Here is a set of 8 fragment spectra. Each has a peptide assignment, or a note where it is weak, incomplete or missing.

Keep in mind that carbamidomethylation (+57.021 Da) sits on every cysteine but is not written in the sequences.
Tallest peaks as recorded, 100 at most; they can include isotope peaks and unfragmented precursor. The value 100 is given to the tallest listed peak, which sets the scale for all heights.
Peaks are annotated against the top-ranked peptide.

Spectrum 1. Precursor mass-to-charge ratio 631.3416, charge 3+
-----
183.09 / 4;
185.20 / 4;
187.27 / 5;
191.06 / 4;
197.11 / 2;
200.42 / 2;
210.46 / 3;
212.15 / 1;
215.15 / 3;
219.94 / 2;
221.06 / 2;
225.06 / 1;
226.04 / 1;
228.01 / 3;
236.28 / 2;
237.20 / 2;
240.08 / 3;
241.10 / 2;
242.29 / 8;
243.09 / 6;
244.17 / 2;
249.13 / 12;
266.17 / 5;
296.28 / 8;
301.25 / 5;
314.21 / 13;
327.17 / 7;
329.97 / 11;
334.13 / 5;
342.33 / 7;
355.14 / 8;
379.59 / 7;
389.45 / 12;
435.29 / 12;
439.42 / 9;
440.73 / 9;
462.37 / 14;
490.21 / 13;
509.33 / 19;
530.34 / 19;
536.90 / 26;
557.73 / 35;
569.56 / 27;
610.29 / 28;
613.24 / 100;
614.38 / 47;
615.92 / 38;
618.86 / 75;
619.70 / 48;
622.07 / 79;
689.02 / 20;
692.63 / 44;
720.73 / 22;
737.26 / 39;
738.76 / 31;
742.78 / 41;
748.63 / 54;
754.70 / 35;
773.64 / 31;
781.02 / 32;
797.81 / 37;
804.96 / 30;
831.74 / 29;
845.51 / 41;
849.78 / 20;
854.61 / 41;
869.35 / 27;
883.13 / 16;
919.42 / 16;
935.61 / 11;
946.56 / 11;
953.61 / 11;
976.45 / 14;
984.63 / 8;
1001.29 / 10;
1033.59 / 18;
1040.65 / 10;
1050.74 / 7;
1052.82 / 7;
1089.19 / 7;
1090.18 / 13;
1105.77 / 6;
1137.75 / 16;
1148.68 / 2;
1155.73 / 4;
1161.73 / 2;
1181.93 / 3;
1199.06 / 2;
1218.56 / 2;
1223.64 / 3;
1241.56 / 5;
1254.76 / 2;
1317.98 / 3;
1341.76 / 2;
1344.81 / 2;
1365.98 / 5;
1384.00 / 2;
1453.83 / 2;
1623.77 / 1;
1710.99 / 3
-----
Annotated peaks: none made
Ranked matches: no peptide assigned

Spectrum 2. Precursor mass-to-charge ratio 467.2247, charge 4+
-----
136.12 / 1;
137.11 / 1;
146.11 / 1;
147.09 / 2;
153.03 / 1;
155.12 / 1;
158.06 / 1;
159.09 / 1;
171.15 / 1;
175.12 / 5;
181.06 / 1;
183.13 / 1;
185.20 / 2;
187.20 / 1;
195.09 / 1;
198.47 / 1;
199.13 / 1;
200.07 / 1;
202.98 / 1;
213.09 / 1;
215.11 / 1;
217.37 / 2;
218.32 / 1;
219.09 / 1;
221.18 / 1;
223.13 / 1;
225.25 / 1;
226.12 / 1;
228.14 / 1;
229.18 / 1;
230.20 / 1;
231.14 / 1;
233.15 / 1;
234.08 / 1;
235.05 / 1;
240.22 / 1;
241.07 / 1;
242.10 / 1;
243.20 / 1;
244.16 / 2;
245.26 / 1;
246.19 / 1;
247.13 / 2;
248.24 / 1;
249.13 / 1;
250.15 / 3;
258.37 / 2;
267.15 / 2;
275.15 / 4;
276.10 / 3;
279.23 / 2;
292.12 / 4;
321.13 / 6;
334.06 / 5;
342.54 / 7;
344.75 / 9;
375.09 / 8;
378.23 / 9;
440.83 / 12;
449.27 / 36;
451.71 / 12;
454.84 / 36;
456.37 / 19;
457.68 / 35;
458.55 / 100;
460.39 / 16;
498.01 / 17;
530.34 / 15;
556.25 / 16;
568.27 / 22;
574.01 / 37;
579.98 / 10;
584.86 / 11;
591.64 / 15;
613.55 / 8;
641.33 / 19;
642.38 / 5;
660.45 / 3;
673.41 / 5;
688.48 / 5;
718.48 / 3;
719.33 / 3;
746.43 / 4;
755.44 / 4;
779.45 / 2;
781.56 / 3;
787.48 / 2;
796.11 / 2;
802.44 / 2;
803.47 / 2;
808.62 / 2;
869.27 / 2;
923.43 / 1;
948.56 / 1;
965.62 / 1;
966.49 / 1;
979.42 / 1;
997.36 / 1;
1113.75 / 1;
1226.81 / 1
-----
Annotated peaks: 147.09 = y(1); 375.09 = y(3); 641.33 = y(5); 321.13 = y(5)^2; 591.64 = y(10)^2; 660.45 = y(11)^2; 440.83 = y(11)^3; 613.55 = b(10)^2; 454.84 = b(11)^3; 746.43 = b(12)^2; 498.01 = b(12)^3; 796.11 = b(13)^2; 574.01 = b(14)^3; 530.34 = b(4)-17; 378.23 = b(6)^2 or y(6)^2; 556.25 = y(9)^2 or b(9)^2; 568.27 = b(14)-18^3 or b(14)-17^3; 642.38 = y(5) iso1
Ranked matches:
#1 [Delta:H(2)C(2)]-NYKDHANELNHEVEK (80%)

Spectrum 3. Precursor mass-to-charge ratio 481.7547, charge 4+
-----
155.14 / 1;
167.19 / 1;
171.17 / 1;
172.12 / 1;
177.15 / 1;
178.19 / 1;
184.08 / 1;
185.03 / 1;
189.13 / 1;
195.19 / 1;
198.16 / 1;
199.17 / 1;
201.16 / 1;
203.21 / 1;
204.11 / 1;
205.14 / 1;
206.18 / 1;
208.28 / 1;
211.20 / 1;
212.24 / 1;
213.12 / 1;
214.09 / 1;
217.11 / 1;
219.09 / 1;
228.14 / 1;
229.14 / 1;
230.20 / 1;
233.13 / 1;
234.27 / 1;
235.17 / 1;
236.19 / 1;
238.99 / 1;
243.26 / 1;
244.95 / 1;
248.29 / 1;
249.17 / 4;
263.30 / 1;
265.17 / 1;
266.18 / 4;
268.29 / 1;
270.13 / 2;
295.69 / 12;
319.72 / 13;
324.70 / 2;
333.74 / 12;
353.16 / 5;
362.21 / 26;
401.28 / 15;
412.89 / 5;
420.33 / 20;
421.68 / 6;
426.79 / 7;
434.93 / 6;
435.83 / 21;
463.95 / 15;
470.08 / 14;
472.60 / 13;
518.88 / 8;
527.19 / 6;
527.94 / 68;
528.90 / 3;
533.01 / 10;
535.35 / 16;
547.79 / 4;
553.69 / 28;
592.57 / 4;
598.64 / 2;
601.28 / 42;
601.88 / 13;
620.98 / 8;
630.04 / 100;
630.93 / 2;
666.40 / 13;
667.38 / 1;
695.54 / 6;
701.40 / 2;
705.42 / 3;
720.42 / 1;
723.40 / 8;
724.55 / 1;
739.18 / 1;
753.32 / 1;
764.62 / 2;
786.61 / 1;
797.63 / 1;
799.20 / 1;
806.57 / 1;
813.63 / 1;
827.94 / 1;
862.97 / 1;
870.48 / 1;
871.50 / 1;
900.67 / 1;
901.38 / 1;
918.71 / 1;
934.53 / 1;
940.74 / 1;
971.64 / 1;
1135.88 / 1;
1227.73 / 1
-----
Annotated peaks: 434.93 = y(7)^2; 527.94 = y(9)^2; 601.28 = y(10)^2; 401.28 = y(10)^3; 630.04 = y(11)^2; 695.54 = y(12)^2; 553.69 = y(15)^3; 266.18 = b(2); 420.33 = b(4); 535.35 = b(5); 666.40 = b(6); 333.74 = b(6)^2; 723.40 = b(7); 362.21 = b(7)^2; 435.83 = b(8)^2; 518.88 = y(9)-18^2; 592.57 = y(10)-18^2; 620.98 = y(11)-18^2; 249.17 = b(2)-17; 705.42 = b(7)-18; 426.79 = b(8)-18^2; 667.38 = b(6) iso1; 724.55 = b(7) iso1
Ranked matches:
#1 VR[Label:13C(6)15N(4)]PGDMGFDAVHLNLHK[Label:13C(6)15N(2)] (99%)

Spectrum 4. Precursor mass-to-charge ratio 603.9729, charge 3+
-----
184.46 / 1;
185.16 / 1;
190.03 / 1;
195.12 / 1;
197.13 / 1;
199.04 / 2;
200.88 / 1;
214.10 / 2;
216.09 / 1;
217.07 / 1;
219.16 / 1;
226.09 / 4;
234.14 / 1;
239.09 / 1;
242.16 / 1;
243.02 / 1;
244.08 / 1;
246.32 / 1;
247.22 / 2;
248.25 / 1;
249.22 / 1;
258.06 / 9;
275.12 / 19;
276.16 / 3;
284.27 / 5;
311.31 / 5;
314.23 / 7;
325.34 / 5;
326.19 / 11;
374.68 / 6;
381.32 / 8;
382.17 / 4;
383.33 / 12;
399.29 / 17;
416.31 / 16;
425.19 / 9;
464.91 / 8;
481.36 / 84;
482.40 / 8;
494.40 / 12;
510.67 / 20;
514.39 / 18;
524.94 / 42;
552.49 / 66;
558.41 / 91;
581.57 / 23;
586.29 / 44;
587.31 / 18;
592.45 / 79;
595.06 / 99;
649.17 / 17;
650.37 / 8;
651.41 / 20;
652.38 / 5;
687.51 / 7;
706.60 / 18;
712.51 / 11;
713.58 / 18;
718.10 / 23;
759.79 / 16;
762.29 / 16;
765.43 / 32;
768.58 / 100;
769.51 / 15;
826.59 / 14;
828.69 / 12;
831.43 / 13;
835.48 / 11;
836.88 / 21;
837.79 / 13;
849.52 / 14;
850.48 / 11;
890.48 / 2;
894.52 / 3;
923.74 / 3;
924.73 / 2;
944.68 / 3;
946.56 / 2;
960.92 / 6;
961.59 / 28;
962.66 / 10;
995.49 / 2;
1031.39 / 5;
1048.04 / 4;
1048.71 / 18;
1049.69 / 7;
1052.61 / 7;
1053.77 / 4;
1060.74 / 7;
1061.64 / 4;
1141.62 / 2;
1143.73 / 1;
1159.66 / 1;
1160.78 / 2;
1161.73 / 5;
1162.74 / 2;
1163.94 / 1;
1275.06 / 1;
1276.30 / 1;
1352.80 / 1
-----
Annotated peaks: 399.29 = y(3); 514.39 = y(4); 651.41 = y(5); 326.19 = y(5)^2; 765.43 = y(6); 383.33 = y(6)^2; 961.59 = y(8); 481.36 = y(8)^2; 1048.71 = y(9); 524.94 = y(9)^2; 1161.73 = y(10); 581.57 = y(10)^2; 718.10 = y(12)^2; 768.58 = y(13)^2; 836.88 = y(14)^2; 558.41 = y(14)^3; 275.12 = b(2); 325.34 = b(5)^2; 762.29 = b(6); 849.52 = b(7); 425.19 = b(7)^2; 946.56 = b(8); 1159.66 = b(10); 649.17 = b(11)^2; 706.60 = b(12)^2; 381.32 = y(3)-18; 831.43 = b(7)-18; 416.31 = b(7)-18^2; 464.91 = b(8)-18^2; 247.22 = a(2); 652.38 = y(5) iso1; 962.66 = y(8) iso1; 1049.69 = y(9) iso1; 1162.74 = y(10) iso1
Ranked matches:
#1 HHTCLISPVNHDTIR[Label:13C(6)15N(4)] (99%)

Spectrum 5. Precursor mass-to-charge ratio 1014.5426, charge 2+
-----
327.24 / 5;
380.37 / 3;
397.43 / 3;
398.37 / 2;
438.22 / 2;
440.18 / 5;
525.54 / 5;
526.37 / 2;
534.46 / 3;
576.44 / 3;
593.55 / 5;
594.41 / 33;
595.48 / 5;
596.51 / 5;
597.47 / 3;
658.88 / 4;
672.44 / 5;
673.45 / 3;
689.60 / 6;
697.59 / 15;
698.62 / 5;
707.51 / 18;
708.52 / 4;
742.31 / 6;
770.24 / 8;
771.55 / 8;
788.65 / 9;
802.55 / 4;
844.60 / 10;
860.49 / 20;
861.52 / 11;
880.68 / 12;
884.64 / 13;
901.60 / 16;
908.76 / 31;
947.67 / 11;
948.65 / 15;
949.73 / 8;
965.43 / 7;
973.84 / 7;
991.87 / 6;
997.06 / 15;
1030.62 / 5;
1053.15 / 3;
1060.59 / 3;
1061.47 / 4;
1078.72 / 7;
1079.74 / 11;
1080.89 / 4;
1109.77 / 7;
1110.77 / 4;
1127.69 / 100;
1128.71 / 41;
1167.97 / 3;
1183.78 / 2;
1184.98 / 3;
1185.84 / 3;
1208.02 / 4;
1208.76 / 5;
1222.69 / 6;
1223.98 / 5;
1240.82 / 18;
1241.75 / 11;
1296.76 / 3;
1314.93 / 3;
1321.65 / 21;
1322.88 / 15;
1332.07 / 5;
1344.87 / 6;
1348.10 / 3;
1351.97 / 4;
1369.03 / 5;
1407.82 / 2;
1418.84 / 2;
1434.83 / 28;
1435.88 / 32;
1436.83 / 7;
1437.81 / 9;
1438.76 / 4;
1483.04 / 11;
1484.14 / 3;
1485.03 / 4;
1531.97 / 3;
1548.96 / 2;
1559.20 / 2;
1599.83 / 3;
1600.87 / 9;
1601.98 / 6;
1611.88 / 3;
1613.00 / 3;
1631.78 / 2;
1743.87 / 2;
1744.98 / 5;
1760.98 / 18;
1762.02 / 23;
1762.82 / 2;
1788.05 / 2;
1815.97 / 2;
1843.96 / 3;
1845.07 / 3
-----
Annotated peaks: 594.41 = y(5); 707.51 = y(6); 844.60 = y(7); 1030.62 = y(8); 1127.69 = y(9); 1240.82 = y(10); 1483.04 = y(12); 1611.88 = y(13); 1815.97 = y(15); 908.76 = y(15)^2; 788.65 = b(7); 901.60 = b(8); 1321.65 = b(11); 1434.83 = b(12); 1531.97 = b(13); 1760.98 = b(15); 576.44 = y(5)-18; 689.60 = y(6)-18; 1109.77 = y(9)-18; 1222.69 = y(10)-18; 771.55 = b(7)-17; 884.64 = b(8)-17; 1743.87 = b(15)-17; 595.48 = y(5) iso1; 708.52 = y(6) iso1; 1128.71 = y(9) iso1; 1241.75 = y(10) iso1; 1484.14 = y(12) iso1; 1613.00 = y(13) iso1; 1762.02 = b(15) iso1
Ranked matches:
#1 VIGFENQLPWHLPNDLK[Label:13C(6)15N(2)] (99%)

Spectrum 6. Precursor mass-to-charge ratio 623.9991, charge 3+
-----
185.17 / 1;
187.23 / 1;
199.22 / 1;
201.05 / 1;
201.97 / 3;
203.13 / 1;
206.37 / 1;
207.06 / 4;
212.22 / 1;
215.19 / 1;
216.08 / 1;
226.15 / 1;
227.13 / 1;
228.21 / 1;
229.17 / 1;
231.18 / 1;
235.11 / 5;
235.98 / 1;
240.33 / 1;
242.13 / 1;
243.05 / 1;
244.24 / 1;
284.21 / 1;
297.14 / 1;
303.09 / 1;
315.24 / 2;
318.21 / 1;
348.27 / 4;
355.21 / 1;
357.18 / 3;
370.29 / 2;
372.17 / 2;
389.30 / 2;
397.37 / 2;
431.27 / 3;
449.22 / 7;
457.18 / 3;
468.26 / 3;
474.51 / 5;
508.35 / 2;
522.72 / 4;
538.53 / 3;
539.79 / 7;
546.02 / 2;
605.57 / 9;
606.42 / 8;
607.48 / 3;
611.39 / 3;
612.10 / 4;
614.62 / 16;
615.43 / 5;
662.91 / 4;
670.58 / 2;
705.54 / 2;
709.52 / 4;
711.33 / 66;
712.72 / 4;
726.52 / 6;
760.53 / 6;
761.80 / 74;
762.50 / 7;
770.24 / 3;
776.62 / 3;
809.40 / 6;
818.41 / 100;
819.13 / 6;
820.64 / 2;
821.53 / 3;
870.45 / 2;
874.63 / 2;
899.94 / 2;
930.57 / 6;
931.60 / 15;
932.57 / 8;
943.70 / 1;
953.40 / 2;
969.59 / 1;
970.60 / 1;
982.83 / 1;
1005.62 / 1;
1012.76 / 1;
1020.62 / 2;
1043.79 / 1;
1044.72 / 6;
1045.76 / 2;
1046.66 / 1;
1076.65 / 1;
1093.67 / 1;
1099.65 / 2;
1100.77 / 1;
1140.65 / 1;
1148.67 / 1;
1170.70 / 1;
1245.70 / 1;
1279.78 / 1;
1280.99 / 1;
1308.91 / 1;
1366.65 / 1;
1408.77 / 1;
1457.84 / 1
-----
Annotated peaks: 662.91 = y(13)^2; 711.33 = y(14)^2; 761.80 = y(15)^2; 818.41 = y(16)^2; 235.11 = b(2); 348.27 = b(3); 449.22 = b(4); 809.40 = y(16)-18^2; 431.27 = b(4)-18; 207.06 = a(2); 931.60 = a(10)
Ranked matches:
#1 AYITPGLGDAGDR[Label:13C(6)15N(4)]LFGTK[Label:13C(6)15N(2)] (90%)

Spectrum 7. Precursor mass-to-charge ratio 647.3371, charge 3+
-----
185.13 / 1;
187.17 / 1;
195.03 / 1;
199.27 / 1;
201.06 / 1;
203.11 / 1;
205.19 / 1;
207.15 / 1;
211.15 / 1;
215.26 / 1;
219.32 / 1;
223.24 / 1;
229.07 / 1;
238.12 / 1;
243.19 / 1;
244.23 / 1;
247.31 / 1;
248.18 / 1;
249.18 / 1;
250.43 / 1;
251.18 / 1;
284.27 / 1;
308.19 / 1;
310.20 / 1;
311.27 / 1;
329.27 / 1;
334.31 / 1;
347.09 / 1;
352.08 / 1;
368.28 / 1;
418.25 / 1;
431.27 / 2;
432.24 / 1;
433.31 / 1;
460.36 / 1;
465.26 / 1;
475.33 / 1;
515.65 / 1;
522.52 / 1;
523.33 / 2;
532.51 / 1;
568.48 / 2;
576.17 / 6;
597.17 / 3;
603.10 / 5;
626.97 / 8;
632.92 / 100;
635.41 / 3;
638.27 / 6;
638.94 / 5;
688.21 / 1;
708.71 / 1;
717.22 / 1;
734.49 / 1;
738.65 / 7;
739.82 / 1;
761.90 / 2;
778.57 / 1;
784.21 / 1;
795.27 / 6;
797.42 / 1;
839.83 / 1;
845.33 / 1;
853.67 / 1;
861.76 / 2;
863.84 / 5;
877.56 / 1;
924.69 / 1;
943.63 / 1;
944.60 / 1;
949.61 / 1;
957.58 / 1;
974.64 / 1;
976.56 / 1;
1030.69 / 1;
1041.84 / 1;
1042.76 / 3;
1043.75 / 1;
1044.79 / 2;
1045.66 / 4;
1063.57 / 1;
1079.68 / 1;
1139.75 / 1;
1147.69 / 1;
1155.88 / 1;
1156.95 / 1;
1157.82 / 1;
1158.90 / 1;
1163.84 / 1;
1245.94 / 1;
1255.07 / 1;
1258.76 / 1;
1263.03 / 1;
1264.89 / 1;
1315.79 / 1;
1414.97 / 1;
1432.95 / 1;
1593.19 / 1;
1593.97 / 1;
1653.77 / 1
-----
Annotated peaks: 431.27 = y(8)^2; 738.65 = y(14)^2; 795.27 = y(15)^2; 863.84 = y(16)^2; 576.17 = y(16)^3; 632.92 = b(12)^2; 1045.66 = y(10)-18; 523.33 = y(10)-18^2
Ranked matches:
#1 [Delta:H(2)C(2)]-TSHITIVVSDGKEEAKEA (80%)

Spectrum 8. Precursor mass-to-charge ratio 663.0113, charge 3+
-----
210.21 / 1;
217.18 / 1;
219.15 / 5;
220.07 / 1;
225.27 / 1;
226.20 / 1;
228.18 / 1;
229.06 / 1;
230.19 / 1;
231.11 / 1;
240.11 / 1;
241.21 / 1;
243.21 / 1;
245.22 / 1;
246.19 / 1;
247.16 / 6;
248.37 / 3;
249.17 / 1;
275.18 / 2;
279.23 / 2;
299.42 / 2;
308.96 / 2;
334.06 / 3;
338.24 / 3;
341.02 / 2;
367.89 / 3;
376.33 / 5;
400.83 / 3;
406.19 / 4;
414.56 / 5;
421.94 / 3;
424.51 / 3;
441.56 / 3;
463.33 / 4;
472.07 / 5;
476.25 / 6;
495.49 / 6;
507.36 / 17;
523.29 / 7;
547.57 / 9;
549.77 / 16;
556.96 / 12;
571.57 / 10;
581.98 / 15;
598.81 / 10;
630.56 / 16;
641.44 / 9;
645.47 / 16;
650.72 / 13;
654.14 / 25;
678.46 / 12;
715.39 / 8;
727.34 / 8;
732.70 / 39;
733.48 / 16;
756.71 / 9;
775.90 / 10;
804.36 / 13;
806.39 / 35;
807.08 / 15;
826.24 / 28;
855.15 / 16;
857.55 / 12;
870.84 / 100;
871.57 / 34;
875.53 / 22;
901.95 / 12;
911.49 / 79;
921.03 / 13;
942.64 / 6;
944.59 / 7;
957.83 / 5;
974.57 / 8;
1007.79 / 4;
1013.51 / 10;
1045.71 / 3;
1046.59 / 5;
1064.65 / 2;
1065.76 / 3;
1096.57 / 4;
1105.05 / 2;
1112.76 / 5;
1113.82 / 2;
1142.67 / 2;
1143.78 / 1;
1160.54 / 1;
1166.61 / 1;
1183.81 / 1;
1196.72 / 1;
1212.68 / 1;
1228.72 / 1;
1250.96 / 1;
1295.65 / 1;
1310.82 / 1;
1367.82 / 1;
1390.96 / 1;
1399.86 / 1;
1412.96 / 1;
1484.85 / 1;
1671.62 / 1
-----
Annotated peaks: none made
Ranked matches: no reliable match

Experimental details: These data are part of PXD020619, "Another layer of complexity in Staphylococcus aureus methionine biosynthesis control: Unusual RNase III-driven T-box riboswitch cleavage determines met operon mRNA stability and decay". The sample originates from Staphylococcus aureus subsp. aureus str. Newman. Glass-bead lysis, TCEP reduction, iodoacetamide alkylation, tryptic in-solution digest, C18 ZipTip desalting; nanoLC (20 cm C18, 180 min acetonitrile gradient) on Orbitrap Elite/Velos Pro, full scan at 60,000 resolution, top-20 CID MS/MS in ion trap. The protease here was trypsin. Fragment tolerance: 0.5 m/z.